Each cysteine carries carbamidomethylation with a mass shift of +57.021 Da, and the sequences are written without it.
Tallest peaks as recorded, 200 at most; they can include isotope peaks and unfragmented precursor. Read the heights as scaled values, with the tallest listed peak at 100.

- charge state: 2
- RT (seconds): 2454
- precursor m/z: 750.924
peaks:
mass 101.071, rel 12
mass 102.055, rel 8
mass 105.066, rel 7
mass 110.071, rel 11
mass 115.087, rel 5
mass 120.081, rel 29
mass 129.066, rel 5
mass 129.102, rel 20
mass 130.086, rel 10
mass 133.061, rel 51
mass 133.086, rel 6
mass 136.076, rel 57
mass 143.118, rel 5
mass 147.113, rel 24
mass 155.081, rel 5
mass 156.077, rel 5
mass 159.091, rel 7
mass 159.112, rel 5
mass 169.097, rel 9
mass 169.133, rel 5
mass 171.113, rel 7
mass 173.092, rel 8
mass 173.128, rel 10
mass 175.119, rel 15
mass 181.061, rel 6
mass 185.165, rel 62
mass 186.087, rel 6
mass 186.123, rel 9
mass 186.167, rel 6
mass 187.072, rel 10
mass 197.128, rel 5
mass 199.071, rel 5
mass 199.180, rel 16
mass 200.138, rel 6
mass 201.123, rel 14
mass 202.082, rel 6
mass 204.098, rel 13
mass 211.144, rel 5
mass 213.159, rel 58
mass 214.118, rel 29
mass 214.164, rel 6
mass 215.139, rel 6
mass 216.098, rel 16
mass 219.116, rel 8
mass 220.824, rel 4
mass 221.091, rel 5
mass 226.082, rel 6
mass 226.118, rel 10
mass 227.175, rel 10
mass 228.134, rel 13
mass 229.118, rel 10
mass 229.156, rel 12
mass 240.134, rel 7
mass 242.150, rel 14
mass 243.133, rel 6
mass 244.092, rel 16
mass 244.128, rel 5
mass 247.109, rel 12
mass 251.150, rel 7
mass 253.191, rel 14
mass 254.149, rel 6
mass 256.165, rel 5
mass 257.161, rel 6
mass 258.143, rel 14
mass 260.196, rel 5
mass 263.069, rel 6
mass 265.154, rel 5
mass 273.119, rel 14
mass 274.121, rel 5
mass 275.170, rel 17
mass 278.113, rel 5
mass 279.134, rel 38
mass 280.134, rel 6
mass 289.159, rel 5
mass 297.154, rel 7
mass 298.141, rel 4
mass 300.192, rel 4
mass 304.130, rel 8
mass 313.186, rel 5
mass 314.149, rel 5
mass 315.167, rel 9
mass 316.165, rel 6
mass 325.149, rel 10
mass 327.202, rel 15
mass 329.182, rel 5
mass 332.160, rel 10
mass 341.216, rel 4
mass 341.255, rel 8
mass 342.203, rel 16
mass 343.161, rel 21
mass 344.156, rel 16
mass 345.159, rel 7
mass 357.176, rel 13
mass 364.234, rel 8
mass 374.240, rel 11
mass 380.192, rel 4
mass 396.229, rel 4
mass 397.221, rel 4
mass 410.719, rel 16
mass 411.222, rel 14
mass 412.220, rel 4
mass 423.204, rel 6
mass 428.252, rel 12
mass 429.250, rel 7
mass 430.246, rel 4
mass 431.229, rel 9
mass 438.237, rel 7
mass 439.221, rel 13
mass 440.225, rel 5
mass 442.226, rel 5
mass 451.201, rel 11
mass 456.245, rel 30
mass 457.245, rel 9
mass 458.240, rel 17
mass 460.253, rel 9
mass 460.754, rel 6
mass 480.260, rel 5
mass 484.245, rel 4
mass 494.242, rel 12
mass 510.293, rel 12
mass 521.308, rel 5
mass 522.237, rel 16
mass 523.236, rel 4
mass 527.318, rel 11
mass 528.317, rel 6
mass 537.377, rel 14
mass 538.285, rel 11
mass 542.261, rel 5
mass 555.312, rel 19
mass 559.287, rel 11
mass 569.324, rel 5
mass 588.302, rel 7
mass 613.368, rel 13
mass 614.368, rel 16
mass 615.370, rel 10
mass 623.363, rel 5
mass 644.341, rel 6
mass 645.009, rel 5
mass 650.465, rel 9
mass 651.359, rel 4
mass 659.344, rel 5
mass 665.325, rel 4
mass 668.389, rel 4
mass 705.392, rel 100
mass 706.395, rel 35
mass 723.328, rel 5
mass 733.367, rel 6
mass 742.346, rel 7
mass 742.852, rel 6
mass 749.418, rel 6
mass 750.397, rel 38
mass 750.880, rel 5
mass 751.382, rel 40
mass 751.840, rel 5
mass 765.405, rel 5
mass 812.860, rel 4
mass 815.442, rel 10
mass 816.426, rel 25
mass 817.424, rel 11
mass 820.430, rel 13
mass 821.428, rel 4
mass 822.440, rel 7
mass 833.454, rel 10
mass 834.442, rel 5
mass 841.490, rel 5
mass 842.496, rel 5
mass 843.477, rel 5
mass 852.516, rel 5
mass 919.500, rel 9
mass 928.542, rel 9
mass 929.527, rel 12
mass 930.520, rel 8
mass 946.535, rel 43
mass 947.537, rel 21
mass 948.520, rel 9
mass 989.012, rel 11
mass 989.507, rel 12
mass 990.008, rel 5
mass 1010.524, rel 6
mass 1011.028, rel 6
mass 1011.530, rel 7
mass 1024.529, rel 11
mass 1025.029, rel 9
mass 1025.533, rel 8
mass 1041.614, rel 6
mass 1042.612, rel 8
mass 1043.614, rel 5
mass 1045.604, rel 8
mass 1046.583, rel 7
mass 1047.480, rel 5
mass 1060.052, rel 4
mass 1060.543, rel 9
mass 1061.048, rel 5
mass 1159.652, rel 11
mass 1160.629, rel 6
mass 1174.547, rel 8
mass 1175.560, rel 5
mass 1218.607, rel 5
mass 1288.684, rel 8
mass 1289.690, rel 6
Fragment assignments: y1 +K 147.113 | y2 +Q 275.170 | y3 +V 374.240 | y4 +F 521.308 | y6 +PS 705.392 | y7 +Q 833.454 | y8 +L 946.535 | y9 +V 1045.604 | y10 +N 1159.652 | y11 +E 1288.684 | b2 +VL 213.159 | b3 +E 342.203 | b4 +N 456.245 | b5 +V 555.312 | y1-H2O 129.102 | y1-NH3 130.086 | y2-H2O 257.161 | y2-NH3 258.143 | y7-H2O 815.442 | y7-NH3 816.426 | b4-H2O 438.237 | b4-NH3 439.221 | b5-NH3 538.285 | a2 185.165 | a4 428.252 | a5 527.318 | PSF-H2O internal 314.149 | ENV-H2O internal 325.149 | NVL internal 327.202 | PSF internal 332.160 | VLQ internal 341.216 | ENV internal 343.161 | LEN internal 357.176 | PSFV internal 431.229 | PSFVQ internal 559.287 | imm. Q 101.071 | imm. E 102.055 | imm. F 120.081 | a2 13C 186.167 | b2 13C 214.164 | b4-NH3 13C 440.225 | b4 13C 457.245 | a5 13C 528.317 | y6 13C 706.395 | y7-NH3 13C 817.424 | y8 13C 947.537 | y11 13C 1289.690
Putative IDs: {"VLENVLQPSFVQK": 0.99}
Modified residues: none
Calculated monoisotopic mass: 1499.8348 Da
Explained intensity: 37%
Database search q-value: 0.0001
Neutral mass: 1499.833 Da
Residues whose order the peaks leave open: V1-L2, P8-S9

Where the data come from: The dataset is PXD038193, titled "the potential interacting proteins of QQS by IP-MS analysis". The sample material stems from Arabidopsis thaliana. Experimental condition: material: anthers; time: flower stage 12-15; genotype: QQS overexpression (35S:QQS-Flag); extract: anti-FLAG immunoprecipitation. Proteins were proteolysed with trypsin. Which instrument and fragmentation? LTQ and HCD.